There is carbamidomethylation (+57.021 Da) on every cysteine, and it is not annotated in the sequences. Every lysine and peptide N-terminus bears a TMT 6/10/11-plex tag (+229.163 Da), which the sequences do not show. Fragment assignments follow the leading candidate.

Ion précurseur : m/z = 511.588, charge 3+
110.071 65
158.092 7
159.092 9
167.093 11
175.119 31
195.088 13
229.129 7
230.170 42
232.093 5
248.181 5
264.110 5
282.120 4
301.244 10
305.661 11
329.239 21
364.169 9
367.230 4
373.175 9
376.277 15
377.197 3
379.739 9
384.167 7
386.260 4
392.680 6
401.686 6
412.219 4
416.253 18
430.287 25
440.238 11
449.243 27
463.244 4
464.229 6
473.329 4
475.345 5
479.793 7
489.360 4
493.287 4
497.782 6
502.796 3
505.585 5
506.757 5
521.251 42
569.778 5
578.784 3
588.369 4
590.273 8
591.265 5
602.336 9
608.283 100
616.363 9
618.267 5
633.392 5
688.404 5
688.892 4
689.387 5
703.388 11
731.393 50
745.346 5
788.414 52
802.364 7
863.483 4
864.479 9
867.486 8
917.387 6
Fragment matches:
y1 175.119
y3 377.197
y4 464.229
y5 521.251
y6 608.283
y7 745.346
y7^2+ 373.175
y8 802.364
y8^2+ 401.686
y9 917.387
b1 329.239
b2 430.287
b3 616.363
b4 731.393
b5 788.414
b6^2+ 463.244
b7^2+ 506.757
b9^2+ 578.784
y1-NH3 158.092
y2-NH3 229.129
y6-H2O 590.273
y7-H2O^2+ 364.169
y8-H2O^2+ 392.680
b9-H2O^2+ 569.778
a1 301.244
a3 588.369
precursor-H2O^3+ 505.585
int. GH-CO 167.093
int. GH 195.088
int. SGS 232.093
int. GHS-H2O 264.110
int. GHS 282.120
imm(H) 110.071
imm(W) 159.092
intact tag 230.170
Possible sequences:
1) VTWDGHSGSMAR	0.99
PTMs: only the fixed ones | Formula: C62[13C]4H102N19[15N]O20S | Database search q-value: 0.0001 | Observed mass: 1531.742 Da | Order not fixed by the main ion series: M10-A11

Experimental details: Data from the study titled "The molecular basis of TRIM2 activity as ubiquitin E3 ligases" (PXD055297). The study's record names Homo sapiens and Mus musculus. Sample details: method: TMT isobaric labelling, high pH reversed-phase fractionation, nanoLC-MS/MS DDA; fraction: fraction 11. Cleavage enzyme: trypsin. These are HCD spectra.